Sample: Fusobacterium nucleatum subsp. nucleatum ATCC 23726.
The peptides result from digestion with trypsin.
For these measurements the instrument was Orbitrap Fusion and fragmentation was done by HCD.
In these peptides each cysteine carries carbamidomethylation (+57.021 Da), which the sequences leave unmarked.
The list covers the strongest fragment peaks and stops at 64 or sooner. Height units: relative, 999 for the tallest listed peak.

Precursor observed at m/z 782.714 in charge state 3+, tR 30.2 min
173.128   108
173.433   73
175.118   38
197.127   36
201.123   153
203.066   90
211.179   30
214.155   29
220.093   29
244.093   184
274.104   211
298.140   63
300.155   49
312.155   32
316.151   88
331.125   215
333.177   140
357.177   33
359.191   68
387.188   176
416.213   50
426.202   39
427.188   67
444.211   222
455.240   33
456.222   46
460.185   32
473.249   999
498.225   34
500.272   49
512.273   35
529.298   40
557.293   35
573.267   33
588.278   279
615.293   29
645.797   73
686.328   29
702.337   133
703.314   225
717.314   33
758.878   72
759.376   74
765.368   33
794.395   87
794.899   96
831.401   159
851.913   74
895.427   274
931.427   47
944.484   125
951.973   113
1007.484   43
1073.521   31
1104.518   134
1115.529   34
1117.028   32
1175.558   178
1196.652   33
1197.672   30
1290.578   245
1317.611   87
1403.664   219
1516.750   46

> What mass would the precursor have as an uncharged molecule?
Neutral mass = 3 × (m/z − 1.00728) = 2345.120 Da.

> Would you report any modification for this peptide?
No modification to report.

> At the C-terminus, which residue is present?
Arginine (R).

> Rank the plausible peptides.
ISDQISDAILDACLKDDPNSR, probability 99%

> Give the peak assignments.
a2 173.13
y1 175.12
b2 201.12
internal SD 203.07
internal DQ 244.09
internal SDA 274.10
b3-H2O 298.14
internal DAI 300.16
b3 316.15
internal SDQ 331.13
internal DQI 357.18
internal ISDA 387.19
a4 416.21
b4-H2O 426.20
b4-NH3 427.19
b4 444.21
y4-H2O 455.24
y4-NH3 456.22
internal LDAC 460.19
y4 473.25
a5 529.30
b5 557.29
y5 588.28
y11^2 645.80
y12^2 702.34
y6 703.31
y13^2 758.88
y13^2+i 759.38
y14^2 794.40
y14^2+i 794.90
y7 831.40
y15^2 851.91
y16^2 895.43
y8 944.48
y17^2 951.97
y18-NH3^2 1007.48
y19^2 1073.52
y9 1104.52
y20^2 1117.03
y10 1175.56
y11 1290.58
y12 1403.66
y13 1516.75

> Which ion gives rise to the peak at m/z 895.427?
m/z: 895.427 | Ion: y16^2 | Description: the last 16 residues (SDAILDACLKDDPNSR), charge 2+

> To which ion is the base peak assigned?
The ion observed at m/z 473.249 is y4. It represents the last 4 residues (PNSR), charge 1+.